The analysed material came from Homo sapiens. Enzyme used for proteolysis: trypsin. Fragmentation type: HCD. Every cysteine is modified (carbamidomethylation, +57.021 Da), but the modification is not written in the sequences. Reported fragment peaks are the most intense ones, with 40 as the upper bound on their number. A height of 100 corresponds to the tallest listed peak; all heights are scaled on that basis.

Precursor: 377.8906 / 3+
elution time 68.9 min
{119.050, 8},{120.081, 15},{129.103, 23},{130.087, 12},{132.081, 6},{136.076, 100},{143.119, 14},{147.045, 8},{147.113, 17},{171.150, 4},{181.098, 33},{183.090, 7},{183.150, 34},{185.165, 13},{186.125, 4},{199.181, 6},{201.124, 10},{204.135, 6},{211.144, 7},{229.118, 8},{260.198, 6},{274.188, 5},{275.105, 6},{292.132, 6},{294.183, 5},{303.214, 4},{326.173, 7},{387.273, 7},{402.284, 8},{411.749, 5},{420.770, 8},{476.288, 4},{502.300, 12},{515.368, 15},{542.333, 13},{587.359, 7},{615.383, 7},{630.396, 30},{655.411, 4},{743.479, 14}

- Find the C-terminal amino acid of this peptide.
  Lysine (K).

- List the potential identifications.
  YQPIDLVRK, probability 99%

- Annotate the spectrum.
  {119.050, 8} unassigned,{120.081, 15} unassigned,{129.103, 23} y1-H2O,{130.087, 12} y1-NH3,{132.081, 6} unassigned,{136.076, 100} imm(Y),{143.119, 14} unassigned,{147.045, 8} unassigned,{147.113, 17} y1,{171.150, 4} unassigned,{181.098, 33} unassigned,{183.090, 7} unassigned,{183.150, 34} int PI-CO,{185.165, 13} unassigned,{186.125, 4} unassigned,{199.181, 6} unassigned,{201.124, 10} int ID-CO,{204.135, 6} unassigned,{211.144, 7} int PI,{229.118, 8} int ID,{260.198, 6} unassigned,{274.188, 5} unassigned,{275.105, 6} b2-NH3,{292.132, 6} b2,{294.183, 5} unassigned,{303.214, 4} y2,{326.173, 7} int PID,{387.273, 7} unassigned,{402.284, 8} y3,{411.749, 5} unassigned,{420.770, 8} y7^2,{476.288, 4} y8-NH3^2,{502.300, 12} unassigned,{515.368, 15} y4,{542.333, 13} unassigned,{587.359, 7} unassigned,{615.383, 7} unassigned,{630.396, 30} y5,{655.411, 4} unassigned,{743.479, 14} y6

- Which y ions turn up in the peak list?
  y1, y2, y3, y4, y5, y6 and y7.

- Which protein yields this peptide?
  Anoctamin-1 (ANO1, Q5XXA6), residues 314 to 322.